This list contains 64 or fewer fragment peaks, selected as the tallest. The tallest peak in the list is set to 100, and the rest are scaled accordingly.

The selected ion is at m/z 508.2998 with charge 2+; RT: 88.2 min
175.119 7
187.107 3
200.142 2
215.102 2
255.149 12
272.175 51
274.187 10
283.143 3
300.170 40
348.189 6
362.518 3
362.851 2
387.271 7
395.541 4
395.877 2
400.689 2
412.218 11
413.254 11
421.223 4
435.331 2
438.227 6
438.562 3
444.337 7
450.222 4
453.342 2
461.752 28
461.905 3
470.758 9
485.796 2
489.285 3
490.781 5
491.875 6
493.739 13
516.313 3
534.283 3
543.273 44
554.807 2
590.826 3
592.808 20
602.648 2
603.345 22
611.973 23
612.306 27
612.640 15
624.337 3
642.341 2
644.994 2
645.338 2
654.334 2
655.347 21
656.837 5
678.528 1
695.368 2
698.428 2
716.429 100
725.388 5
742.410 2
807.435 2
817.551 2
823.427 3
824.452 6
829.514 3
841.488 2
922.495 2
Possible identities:
1. WILSELVR, 0.99
Modified residues: none; Mass error: -1.1 ppm; Cleavages seen: 7 of 7; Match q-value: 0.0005; Observed mass: 1014.585 Da; Order taken from the database: none
Matched peaks: y6 716.429, a2 272.175, b2 300.170, y5 603.345, b3 413.254, y2 274.187, y1 175.119, y3 387.271, y4 516.313, y7 829.514, b7 841.488, b6 742.410

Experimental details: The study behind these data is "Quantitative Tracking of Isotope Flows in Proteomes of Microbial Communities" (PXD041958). The study develops a proteomic stable isotope probing method that identifies and quantifies 15N incorporation into thousands of proteins from microbial community samples. It was validated with acid mine drainage biofilm standards of known 15N enrichment and then used to follow 15N flow from established into regrowing biofilms over time. These runs are repeat injections of one dynamic SIP sample at the first time point. Experimental condition: organism: acid mine drainage microbial community; material: biofilm; time: time point 0; setting: laboratory bioreactor, 40 °C, aerobic. For digestion, trypsin was used. MS instrument: LTQ Orbitrap Velos | fragmentation: CID.